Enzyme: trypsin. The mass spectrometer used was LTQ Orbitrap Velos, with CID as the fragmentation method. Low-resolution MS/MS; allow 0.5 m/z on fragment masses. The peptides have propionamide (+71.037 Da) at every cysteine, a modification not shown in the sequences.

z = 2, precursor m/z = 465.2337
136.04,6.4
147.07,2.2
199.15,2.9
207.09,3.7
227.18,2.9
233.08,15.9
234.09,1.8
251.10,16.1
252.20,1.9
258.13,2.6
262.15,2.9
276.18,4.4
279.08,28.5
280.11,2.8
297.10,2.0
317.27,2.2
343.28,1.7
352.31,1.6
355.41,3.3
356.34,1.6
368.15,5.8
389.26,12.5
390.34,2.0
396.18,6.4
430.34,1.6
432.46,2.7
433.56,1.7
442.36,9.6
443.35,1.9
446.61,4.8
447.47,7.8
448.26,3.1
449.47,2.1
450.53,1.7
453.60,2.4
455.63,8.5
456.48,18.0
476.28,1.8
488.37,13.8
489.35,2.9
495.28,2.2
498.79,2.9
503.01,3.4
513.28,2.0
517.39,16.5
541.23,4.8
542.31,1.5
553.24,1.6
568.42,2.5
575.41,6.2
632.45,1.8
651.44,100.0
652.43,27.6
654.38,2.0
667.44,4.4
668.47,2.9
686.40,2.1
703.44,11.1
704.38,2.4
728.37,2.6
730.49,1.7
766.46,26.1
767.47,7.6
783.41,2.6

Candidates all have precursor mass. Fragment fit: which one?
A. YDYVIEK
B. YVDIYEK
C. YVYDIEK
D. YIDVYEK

A (YDYVIEK).

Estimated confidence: 0.99
Labelled peaks: 651.44 y5+, 279.08 b2+, 652.43 y5+ iso1, 766.46 y6+, 456.48 prec-H2O++, 251.10 a2+, 488.37 y4+, 389.26 y3+, 442.36 b3+, 767.47 y6+ iso1, 541.23 b4+, 276.18 y2+, 489.35 y4+ iso1, 258.13 y2-H2O+, 783.41 b6+, 147.07 y1+, 654.38 b5+, 513.28 a4+, 390.34 y3+ iso1, 443.35 b3+ iso1, 542.31 b4+ iso1